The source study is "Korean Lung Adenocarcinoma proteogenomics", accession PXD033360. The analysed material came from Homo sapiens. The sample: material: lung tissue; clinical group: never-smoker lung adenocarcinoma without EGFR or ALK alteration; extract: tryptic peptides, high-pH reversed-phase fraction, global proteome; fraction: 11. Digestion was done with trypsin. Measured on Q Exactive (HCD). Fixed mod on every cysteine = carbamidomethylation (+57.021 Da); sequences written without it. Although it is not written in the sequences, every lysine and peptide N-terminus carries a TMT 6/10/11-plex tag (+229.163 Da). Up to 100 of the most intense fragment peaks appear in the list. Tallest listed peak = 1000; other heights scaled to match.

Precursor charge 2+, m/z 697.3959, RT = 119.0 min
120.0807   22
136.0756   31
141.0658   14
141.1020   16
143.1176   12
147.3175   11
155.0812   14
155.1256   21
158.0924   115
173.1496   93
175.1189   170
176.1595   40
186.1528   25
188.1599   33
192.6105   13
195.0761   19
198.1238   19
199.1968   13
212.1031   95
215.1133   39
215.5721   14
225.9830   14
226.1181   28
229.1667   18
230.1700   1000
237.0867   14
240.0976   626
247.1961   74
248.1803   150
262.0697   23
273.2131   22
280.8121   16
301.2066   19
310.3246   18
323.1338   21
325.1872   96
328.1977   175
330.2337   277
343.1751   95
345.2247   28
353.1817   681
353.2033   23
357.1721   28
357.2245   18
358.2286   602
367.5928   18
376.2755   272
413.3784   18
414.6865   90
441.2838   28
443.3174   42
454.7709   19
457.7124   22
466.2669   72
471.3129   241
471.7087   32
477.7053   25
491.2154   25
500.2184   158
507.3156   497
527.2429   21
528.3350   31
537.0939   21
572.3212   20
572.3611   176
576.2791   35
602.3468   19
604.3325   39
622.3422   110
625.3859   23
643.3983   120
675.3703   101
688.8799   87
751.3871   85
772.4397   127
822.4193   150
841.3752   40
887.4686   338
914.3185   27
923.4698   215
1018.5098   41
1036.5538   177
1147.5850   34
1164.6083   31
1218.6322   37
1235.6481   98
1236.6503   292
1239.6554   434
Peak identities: 230.17 (whole tag) | 358.23 (b1) | 507.32 (y2) | 887.47 (b6) | 330.23 (a1) | 376.28 (y1) | 471.31 (b2) | 923.47 (y6) | 1036.55 (y7) | 572.36 (b3) | 822.42 (y5) | 772.44 (b5) | 643.40 (b4) | 622.34 (y3) | 688.88 (prec-NH3^2+) | 751.39 (y4) | 443.32 (a2) | 1018.51 (b7) | 604.33 (y3-H2O) | 625.39 (b4-H2O)
Proposed peptide: QLTAEDMK
Conf.: 90%
Competing matches: nothing close
Modified residues: only the fixed ones
Chemical formula: C54[13C]8H106N12[15N]2O19S
Protein match: Aldo-keto reductase family 1 member C3 (AKR1C3, P42330)
Residues: 287-294
Measured neutral mass: 1392.777 Da
Order not shown by the fragments: none